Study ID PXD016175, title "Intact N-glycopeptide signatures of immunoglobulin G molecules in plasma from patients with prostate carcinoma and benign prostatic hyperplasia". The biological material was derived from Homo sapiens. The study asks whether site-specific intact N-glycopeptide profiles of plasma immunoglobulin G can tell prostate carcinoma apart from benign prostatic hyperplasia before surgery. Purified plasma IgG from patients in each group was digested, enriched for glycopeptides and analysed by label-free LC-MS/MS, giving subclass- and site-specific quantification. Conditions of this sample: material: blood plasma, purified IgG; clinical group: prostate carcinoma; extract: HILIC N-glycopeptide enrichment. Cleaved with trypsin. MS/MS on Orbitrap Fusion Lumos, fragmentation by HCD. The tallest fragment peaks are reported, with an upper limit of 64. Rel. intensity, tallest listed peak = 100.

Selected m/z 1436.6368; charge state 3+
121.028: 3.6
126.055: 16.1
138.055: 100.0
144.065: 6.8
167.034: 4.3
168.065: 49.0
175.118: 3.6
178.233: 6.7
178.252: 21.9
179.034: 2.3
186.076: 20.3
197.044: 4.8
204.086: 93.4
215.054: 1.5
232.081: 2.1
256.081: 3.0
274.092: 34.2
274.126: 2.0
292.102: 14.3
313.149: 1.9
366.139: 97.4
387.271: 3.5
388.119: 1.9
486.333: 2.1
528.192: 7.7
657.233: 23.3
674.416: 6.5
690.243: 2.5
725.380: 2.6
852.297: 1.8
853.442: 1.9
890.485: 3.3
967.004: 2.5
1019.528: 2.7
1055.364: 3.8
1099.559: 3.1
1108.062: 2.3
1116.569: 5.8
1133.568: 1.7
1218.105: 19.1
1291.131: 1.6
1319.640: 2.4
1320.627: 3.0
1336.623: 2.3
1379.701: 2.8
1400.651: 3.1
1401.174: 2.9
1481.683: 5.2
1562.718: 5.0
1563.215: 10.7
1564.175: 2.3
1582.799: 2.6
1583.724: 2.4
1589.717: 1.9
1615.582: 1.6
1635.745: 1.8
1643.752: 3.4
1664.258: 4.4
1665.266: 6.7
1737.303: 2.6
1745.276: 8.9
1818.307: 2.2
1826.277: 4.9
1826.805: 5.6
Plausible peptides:
1. LDAPTNLQFVNETDSTVLVR carrying about 2076 Da of N-glycan of unsettled composition (0.90)
Neutral mass: 4306.889 Da
Fragment assignments: 175.12 y_1, 387.27 y_3, 486.33 y_4, 674.42 y_6, 890.49 y_8, 1019.53 y_9, 1133.57 y_10, 1379.70 y_12, 967.00 y_17²⁺, 725.38 b_7, 853.44 b_8, 1099.56 b_10, 1116.57 y_10-NH3, 138.06 ox HexNAc fragment, 144.07 ox HexNAc fragment, 168.07 ox HexNAc-2H2O, 186.08 ox HexNAc-H2O, 204.09 ox HexNAc, 274.09 ox NeuAc-H2O, 292.10 ox NeuAc, 366.14 ox HexHexNAc, 528.19 ox Hex2HexNAc, 657.23 ox HexHexNAcNeuAc, 1218.11 Y1²⁺, 1319.64 Y2²⁺, 1481.68 Y4²⁺, 1562.72 Y5²⁺, 313.15 int PTN, 1563.22 Y5²⁺+i